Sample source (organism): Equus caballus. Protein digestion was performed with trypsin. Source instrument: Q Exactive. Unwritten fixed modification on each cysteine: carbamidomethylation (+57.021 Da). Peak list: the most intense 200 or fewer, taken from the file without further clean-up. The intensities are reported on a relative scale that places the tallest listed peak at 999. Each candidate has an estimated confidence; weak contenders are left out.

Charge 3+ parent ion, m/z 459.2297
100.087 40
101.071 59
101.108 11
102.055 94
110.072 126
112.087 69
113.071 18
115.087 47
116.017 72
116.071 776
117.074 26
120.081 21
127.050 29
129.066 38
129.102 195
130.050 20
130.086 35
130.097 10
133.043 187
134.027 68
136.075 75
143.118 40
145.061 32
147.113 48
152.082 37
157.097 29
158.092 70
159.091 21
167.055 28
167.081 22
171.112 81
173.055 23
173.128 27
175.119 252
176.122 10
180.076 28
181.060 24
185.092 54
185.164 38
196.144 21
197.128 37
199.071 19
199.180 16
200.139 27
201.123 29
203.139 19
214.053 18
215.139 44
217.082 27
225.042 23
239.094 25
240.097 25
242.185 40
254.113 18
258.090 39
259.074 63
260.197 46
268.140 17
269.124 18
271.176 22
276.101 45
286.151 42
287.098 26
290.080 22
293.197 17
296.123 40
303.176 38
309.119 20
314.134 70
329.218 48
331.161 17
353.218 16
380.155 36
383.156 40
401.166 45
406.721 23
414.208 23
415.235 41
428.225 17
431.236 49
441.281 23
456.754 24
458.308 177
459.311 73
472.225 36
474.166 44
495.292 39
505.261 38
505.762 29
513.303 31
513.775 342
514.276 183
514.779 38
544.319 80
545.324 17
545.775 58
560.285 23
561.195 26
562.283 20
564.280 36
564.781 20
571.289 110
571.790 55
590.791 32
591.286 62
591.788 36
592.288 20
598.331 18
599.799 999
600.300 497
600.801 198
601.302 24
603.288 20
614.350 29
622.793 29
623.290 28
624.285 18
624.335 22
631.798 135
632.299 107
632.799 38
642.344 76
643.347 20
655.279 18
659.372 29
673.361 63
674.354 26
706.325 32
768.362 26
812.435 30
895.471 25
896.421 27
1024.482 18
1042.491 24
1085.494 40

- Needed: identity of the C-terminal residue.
  It is arginine (R).

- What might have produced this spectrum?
  IGDNM[+15.9949]RELQQR
Confidence in the match: firm, 99%
Close rivals: none found

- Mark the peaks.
  175.12 -> y1 | 303.18 -> y2 | 431.24 -> y3 | 544.32 -> y4 | 673.36 -> y5 | 415.24 -> y6++ | 545.78 -> y8++ | 603.29 -> y9++ | 631.80 -> y10++ | 171.11 -> b2 | 158.09 -> y1-NH3 | 286.15 -> y2-NH3 | 414.21 -> y3-NH3 | 812.44 -> y6-NH3 | 406.72 -> y6-NH3++ | 513.78 -> y8-CH4SO++ | 571.29 -> y9-CH4SO++ | 599.80 -> y10-CH4SO++ | 622.79 -> y10-H2O++ | 383.16 -> b4-NH3 | 768.36 -> b7-CH4SO | 143.12 -> a2 | 101.07 -> immonium Q | 102.06 -> immonium E | 112.09 -> immonium R-NH3 | 176.12 -> y1 iso1 | 514.28 -> y8-CH4SO++ iso1 | 514.78 -> y8-CH4SO++ iso2 | 545.32 -> y4 iso1 | 571.79 -> y9-CH4SO++ iso1 | 600.30 -> y10-CH4SO++ iso1 | 600.80 -> y10-CH4SO++ iso2 | 601.30 -> y10-CH4SO++ iso3 | 623.29 -> y10-H2O++ iso1 | 632.30 -> y10++ iso1 | 632.80 -> y10++ iso2

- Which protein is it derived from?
  Apolipoprotein A-IV (APOA4, F6RZ27), residues 127 to 137.

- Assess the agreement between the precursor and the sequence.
  Calc. m/z 459.2297, error -0.1 ppm.

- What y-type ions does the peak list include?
  y1, y2, y3, y4, y5, y6, y8, y9 and y10.

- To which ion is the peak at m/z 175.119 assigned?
  The m/z 175.119 peak is y1, meaning the last residue (R), charge 1+.